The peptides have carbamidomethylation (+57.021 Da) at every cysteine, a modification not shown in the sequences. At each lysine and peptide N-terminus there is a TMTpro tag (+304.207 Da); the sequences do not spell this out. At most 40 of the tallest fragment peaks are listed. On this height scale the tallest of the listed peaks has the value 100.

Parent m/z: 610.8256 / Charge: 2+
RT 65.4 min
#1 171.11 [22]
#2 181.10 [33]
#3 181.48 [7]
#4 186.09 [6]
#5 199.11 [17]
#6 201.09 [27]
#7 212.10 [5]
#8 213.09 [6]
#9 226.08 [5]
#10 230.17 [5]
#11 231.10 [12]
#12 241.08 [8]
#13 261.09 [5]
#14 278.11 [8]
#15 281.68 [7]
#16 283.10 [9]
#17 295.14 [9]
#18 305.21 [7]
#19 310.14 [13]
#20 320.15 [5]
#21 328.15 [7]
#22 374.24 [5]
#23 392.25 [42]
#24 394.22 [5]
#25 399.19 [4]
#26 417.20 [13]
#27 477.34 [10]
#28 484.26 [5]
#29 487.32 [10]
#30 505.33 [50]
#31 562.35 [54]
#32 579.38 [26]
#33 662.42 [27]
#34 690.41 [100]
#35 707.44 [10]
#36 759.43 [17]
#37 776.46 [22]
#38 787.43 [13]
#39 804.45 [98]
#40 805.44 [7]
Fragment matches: b4 = 690.41, b5 = 804.45, b3 = 562.35, b2 = 505.33, b1 = 392.25, internal-PT-H2O = 181.10, y2-H2O = 201.09, a4 = 662.42, a5 = 776.46, internal-LG = 171.11, internal-PT = 199.11, b5-NH3 = 787.43, internal-PTE-H2O = 310.14, y4 = 417.20, internal-TE = 231.10, b2-H2O = 487.32, a2 = 477.34, internal-PTE = 328.15, cleaved tag = 305.21, internal-TE-H2O = 213.09, internal-GQ = 186.09, internal-NP = 212.10, y3 = 320.15, y4-H2O = 399.19
Possible identities:
#1 SLGQNPTEA (prob. 99%)
Elemental formula: C45[13C]7H86N12[15N]2O19
Calculated mass: 1219.6369 Da
Error: -0.2 ppm
Bond coverage: 6 of 8
Precursor neutral mass: 1219.637 Da
Specificity: one end was not made by the enzyme
Order taken from the database: T7-A9

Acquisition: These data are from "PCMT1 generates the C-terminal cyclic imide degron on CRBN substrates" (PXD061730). Species in the dataset: Homo sapiens and Mus musculus. Experimental condition: run type: fraction series; material: hippocampus; tmt channels: wild type and Crbn knockout mice (4 each); fraction: 4. The protease used was trypsin. The mass spectrometer used was Orbitrap Eclipse, with HCD as the fragmentation method.